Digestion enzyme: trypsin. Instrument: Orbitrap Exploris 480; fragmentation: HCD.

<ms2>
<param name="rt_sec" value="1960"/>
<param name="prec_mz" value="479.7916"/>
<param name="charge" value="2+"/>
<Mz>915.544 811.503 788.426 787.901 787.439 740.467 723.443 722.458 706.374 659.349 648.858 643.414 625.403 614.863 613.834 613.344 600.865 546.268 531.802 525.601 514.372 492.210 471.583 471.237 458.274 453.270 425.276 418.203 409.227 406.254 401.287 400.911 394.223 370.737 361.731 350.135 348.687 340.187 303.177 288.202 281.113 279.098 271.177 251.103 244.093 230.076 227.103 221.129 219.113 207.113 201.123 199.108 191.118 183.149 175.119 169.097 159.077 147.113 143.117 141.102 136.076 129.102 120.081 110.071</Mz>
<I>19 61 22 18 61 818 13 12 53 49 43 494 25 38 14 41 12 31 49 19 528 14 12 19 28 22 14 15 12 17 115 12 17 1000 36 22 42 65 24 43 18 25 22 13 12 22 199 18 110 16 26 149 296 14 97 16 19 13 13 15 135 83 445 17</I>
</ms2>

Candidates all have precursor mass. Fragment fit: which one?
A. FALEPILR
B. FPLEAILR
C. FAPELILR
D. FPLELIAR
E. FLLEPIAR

It's C: FAPELILR.

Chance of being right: 0.99
Ions assigned: 120.081 = immonium F, 141.102 = int AP-28, 169.097 = int AP, 175.119 = y1, 191.118 = a2, 199.108 = int PE-28, 219.113 = b2, 227.103 = int PE, 271.177 = y2-17, 288.202 = y2, 340.187 = int PEL, 361.731 = y6-18^2, 370.737 = y6^2, 401.287 = y3, 406.254 = y7^2, 453.270 = int PELI, 514.372 = y4, 625.403 = y5-18, 643.414 = y5, 722.458 = y6-18, 723.443 = y6-17, 740.467 = y6, 811.503 = y7